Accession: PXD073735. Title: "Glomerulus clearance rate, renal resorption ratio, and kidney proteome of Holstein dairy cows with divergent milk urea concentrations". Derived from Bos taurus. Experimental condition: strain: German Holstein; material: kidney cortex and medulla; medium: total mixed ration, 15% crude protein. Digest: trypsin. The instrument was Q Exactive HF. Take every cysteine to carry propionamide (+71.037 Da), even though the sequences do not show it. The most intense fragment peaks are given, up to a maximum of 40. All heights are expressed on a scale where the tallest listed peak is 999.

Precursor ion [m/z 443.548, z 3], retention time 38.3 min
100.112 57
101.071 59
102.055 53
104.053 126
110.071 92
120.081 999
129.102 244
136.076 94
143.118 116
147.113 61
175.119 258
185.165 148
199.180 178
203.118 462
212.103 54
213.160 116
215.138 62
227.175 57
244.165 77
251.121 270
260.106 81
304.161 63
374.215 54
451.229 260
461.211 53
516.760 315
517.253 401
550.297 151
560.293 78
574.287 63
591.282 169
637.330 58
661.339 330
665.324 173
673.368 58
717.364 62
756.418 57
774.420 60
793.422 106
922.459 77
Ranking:
#1 FMQEKDVFER [99%]
Mods: none
Formula: C59H89N15O18S
Theoretical neutral mass: 1327.6231 Da
Matched intensity: 57%
Bond coverage: 8 of 9
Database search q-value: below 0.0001
Order taken from the database: M2-Q3
Ion assignments:
175.119,y1 +R
304.161,y2 +E
451.229,y3 +F
550.297,y4 +V
665.324,y5 +D
793.422,y6 +K
922.459,y7 +E
591.282,y9++ +MQ
516.760,y8-H2O++
517.253,y8-NH3++
251.121,a2
260.106,int(MQ)
101.071,imm. Q
102.055,imm. E
104.053,imm. M
120.081,imm. F